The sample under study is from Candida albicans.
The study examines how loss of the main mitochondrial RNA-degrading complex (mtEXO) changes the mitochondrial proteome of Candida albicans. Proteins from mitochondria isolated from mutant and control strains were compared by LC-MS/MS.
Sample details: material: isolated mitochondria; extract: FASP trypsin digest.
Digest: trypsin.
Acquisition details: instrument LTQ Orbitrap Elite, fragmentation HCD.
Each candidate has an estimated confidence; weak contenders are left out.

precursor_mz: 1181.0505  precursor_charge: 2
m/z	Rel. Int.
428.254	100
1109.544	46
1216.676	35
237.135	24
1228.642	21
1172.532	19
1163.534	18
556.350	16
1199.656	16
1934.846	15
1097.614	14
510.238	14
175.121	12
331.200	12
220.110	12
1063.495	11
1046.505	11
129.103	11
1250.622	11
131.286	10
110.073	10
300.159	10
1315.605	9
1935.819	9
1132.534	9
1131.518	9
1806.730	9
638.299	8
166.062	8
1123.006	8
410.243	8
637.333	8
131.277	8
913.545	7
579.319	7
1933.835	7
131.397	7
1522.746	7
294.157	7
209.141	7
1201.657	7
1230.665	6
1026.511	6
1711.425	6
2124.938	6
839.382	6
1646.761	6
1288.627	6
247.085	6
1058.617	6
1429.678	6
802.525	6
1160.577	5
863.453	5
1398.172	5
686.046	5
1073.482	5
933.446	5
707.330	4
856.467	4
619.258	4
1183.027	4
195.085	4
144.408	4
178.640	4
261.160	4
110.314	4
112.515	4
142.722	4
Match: VHGTDQSNSFEINC(cam)TDKPPSK
Confidence: 0.99
Not ruled out: none in contention
PTMs: carbamidomethylation on C14; Theoretical neutral mass: 2360.0703 Da; Share of listed intensity explained: 45%; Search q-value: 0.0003
Annotated peaks:
mz,ion
331.200,y3
428.254,y4
556.350,y5
1046.505,y9
1288.627,y11
1522.746,y13
2124.938,y19
1131.518,y20++
237.135,b2
294.157,b3
510.238,b5
638.299,b6
839.382,b8
1073.482,b10
1315.605,b12
1933.835,b17
129.103,y1-H2O
410.243,y4-H2O
1123.006,y20-NH3++
707.330,b7-H2O
209.141,a2
1172.532,precursor-NH3++
110.073,imm. H
1934.846,b17 iso1